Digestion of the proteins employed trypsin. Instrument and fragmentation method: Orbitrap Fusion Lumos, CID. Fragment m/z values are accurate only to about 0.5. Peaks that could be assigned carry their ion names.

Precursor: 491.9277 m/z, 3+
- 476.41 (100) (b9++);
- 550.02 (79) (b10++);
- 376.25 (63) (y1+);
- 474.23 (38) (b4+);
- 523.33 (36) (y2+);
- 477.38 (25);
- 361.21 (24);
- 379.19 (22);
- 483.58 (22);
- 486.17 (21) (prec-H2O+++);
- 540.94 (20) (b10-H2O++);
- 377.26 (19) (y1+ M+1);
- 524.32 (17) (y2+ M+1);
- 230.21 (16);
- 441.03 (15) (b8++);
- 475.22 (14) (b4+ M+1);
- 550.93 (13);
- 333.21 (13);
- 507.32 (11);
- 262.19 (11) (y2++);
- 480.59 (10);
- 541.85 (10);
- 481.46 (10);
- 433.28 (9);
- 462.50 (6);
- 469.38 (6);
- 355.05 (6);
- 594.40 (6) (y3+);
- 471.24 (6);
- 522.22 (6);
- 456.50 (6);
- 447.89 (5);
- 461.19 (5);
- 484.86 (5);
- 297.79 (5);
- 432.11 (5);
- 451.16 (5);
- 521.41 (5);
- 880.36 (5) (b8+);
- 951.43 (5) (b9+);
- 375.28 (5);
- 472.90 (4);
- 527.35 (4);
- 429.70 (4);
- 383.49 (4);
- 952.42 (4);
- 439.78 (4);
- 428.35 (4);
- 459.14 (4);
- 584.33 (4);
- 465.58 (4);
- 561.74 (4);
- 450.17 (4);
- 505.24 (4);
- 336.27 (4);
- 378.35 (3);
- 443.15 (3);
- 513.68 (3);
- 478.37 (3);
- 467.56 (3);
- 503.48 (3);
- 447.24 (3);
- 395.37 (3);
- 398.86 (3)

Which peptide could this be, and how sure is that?
RPGYGAYDAFK(+229.16)
Estimated confidence: very strong, 98%

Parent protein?
Eukaryotic translation initiation factor 2 subunit 1 (EIF2S1, P05198), residues 144 to 154.